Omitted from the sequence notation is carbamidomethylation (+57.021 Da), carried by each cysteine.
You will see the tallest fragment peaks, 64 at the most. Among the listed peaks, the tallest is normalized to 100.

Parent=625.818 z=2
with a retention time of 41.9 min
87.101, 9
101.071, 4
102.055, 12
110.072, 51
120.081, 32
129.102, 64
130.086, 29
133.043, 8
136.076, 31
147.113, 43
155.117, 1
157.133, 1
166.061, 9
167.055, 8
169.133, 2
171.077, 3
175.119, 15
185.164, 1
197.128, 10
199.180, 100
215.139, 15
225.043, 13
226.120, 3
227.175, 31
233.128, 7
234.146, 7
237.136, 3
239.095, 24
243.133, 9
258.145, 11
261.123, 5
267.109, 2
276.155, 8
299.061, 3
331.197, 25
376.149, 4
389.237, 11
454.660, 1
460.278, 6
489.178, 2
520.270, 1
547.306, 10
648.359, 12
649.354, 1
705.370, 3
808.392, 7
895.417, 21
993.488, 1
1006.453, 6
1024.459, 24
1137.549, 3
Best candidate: LLESCTSALEK
How sure: high, 99%
Monoisotopic mass: 1249.6224 Da
Share of listed intensity explained: 60%
Taxon: Arabidopsis thaliana
Observed mass: 1249.621 Da
Order not shown by the fragments: none
Peak identities:
* 102.055 = E immonium
* 129.102 = y1-H2O
* 130.086 = y1-NH3
* 133.043 = C(cam) immonium
* 147.113 = y1
* 199.180 = a2
* 215.139 = int. LE-CO
* 227.175 = b2
* 243.133 = int. LE
* 258.145 = y2-H2O
* 276.155 = y2
* 389.237 = y3
* 460.278 = y4
* 547.306 = y5
* 648.359 = y6
* 808.392 = y7
* 895.417 = y8
* 1006.453 = y9-H2O
* 1024.459 = y9
* 1137.549 = y10

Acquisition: Species of origin: Arabidopsis thaliana. Sample details: strain: Col-0; material: roots; treatment: naphthyl acetic acid; dose: 5 µM; time: 3 days after treatment (17 days growth); medium: 0.3x Murashige and Skoog, 1% sucrose, liquid; extract: anti-GFP co-immunoprecipitation of crosslinked microsomes. Enzymatic digestion was performed using trypsin. These spectra were measured on Q Exactive.